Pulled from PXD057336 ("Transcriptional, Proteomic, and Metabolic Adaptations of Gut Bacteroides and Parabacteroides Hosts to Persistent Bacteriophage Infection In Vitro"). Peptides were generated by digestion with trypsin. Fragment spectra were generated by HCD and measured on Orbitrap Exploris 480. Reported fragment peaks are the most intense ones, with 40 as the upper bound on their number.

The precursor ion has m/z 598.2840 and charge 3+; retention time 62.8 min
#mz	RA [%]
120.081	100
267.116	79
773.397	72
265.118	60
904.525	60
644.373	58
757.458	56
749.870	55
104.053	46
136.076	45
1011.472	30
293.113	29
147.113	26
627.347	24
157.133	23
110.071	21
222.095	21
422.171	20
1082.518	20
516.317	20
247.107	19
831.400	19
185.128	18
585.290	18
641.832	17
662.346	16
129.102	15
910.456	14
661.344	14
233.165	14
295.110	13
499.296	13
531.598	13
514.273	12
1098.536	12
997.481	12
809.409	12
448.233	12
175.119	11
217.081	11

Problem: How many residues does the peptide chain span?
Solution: It has 15 residues.

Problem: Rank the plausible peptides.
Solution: {"MYSELATSHPIDLC(+57.02)R": "99%"}

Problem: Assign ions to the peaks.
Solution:
- imm. M, 104.053
- imm. H, 110.071
- imm. Y, 136.076
- y1+, 175.119
- a2+, 267.116
- b2+, 295.110
- y3+, 448.233
- y10++, 585.290
- y11++, 641.832
- y13++, 749.870
- y6+, 773.397
- y14++, 831.400
- y7+, 910.456
- y8+, 997.481
- y9+, 1098.536
Likely co-fragmented peptide: EYFLQQQIK/2 at m/z 598.82, with y1+ 147.113, b2+ 293.113, y4+ 516.317, y5+ 644.373, y6+ 757.458, y7+ 904.525